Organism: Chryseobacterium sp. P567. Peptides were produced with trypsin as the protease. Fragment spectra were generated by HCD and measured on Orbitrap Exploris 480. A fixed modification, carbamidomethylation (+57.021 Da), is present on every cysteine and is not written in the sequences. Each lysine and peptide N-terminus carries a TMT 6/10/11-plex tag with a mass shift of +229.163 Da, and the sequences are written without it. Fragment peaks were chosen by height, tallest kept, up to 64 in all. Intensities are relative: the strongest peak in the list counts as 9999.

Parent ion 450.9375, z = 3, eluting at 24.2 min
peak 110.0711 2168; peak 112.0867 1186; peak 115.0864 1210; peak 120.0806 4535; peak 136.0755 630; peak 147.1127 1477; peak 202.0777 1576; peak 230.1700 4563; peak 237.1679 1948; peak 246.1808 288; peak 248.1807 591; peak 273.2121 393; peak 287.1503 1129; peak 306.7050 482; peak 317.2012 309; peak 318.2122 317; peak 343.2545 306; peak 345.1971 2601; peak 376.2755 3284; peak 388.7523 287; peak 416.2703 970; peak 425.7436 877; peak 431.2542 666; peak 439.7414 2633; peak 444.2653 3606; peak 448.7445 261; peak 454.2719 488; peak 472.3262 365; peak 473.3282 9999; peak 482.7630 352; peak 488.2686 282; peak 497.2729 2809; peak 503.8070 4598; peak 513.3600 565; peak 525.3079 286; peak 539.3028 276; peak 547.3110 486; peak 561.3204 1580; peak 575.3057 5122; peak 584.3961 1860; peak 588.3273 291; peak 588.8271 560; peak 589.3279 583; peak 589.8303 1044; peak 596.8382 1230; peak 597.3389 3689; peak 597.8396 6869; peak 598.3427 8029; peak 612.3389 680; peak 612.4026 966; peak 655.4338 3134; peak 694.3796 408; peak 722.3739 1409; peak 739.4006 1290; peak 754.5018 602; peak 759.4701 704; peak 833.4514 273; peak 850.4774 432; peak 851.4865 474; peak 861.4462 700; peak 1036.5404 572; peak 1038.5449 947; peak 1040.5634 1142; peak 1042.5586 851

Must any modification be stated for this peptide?
None to report.

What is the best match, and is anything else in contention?
DVMFRPK, confident, 99%

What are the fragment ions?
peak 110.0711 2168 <none>; peak 112.0867 1186 <R-NH3 immonium>; peak 115.0864 1210 <none>; peak 120.0806 4535 <F immonium>; peak 136.0755 630 <none>; peak 147.1127 1477 <none>; peak 202.0777 1576 <none>; peak 230.1700 4563 <intact tag>; peak 237.1679 1948 <y2 2+>; peak 246.1808 288 <none>; peak 248.1807 591 <none>; peak 273.2121 393 <none>; peak 287.1503 1129 <none>; peak 306.7050 482 <y3-NH3 2+>; peak 317.2012 309 <a1>; peak 318.2122 317 <none>; peak 343.2545 306 <none>; peak 345.1971 2601 <b1>; peak 376.2755 3284 <y1>; peak 388.7523 287 <y4 2+>; peak 416.2703 970 <a2>; peak 425.7436 877 <none>; peak 431.2542 666 <none>; peak 439.7414 2633 <b5 2+>; peak 444.2653 3606 <b2>; peak 448.7445 261 <none>; peak 454.2719 488 <y5 2+>; peak 472.3262 365 <none>; peak 473.3282 9999 <y2>; peak 482.7630 352 <none>; peak 488.2686 282 <b6 2+>; peak 497.2729 2809 <none>; peak 503.8070 4598 <y6 2+>; peak 513.3600 565 <none>; peak 525.3079 286 <none>; peak 539.3028 276 <none>; peak 547.3110 486 <a3>; peak 561.3204 1580 <none>; peak 575.3057 5122 <b3>; peak 584.3961 1860 <none>; peak 588.3273 291 <none>; peak 588.8271 560 <none>; peak 589.3279 583 <none>; peak 589.8303 1044 <none>; peak 596.8382 1230 <none>; peak 597.3389 3689 <none>; peak 597.8396 6869 <none>; peak 598.3427 8029 <none>; peak 612.3389 680 <none>; peak 612.4026 966 <y3-NH3>; peak 655.4338 3134 <none>; peak 694.3796 408 <a4>; peak 722.3739 1409 <b4>; peak 739.4006 1290 <none>; peak 754.5018 602 <none>; peak 759.4701 704 <y4-NH3>; peak 833.4514 273 <none>; peak 850.4774 432 <none>; peak 851.4865 474 <none>; peak 861.4462 700 <b5-NH3>; peak 1036.5404 572 <none>; peak 1038.5449 947 <none>; peak 1040.5634 1142 <none>; peak 1042.5586 851 <none>

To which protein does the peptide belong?
GMP reductase (guaC, A0AAD0YX90, Chryseobacterium indologenes), residues 13 to 19; the same sequence is also encoded elsewhere (other genes: 1).

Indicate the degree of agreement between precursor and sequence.
Since the calculated m/z is 450.9371, the error works out to +0.8 ppm.

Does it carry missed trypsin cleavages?
None were missed.

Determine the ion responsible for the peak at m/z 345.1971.
You are looking at b1 at m/z 345.1971, which corresponds to the first residue (D), charge 1+.